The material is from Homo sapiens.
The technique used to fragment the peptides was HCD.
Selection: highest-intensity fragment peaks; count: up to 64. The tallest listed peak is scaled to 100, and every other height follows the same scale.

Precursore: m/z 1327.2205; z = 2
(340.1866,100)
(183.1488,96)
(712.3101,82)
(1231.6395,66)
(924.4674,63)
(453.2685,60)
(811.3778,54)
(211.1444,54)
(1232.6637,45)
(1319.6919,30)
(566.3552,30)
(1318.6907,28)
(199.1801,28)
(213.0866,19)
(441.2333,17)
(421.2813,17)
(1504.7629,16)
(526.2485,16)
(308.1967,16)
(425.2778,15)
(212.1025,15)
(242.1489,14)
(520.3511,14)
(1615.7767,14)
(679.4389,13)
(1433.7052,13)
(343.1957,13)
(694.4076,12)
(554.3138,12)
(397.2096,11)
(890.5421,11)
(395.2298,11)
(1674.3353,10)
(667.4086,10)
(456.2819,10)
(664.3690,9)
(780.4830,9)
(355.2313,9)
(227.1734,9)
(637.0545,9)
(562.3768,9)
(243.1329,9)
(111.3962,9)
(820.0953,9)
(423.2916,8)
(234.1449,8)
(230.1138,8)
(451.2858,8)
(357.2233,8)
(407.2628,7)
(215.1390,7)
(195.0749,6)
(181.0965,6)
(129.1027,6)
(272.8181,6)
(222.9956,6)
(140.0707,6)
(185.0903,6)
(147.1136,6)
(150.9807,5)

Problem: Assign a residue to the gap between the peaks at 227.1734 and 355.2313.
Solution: Taking the difference yields 128.0579, in agreement with glutamine (Q), residue mass 128.0586.

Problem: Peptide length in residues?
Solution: Residue count: 24.

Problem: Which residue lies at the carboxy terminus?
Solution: K = lysine.

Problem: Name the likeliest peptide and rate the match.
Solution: ILQTPIEIIQADSPPIIVGEEYSK - 0.99

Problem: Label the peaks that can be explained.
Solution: 129.10: y1-H2O | 147.11: y1 | 199.18: a2 | 227.17: b2 | 234.14: y2 | 308.20: int(PPI) | 340.19: int(PIE) | 343.20: int(LQT) | 355.23: b3 | 395.23: int(SPPI) | 397.21: y3 | 421.28: int(PPII) | 441.23: int(TPIE) | 453.27: int(PIEI) | 456.28: b4 | 520.35: int(PPIIV) | 526.25: y4 | 566.36: int(PIEII) | 694.41: int(PIEIIQ) | 712.31: y6 | 811.38: y7 | 890.54: b8-H2O | 924.47: y8 | 1231.64: y11 | 1318.69: y12 | 1319.69: y12 isotope | 1433.71: y13 | 1504.76: y14 | 1615.78: y15-NH3

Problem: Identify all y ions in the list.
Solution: y1, y2, y3, y4, y6, y7, y8, y11, y12, y13 and y14.

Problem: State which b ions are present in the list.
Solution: b2, b3 and b4.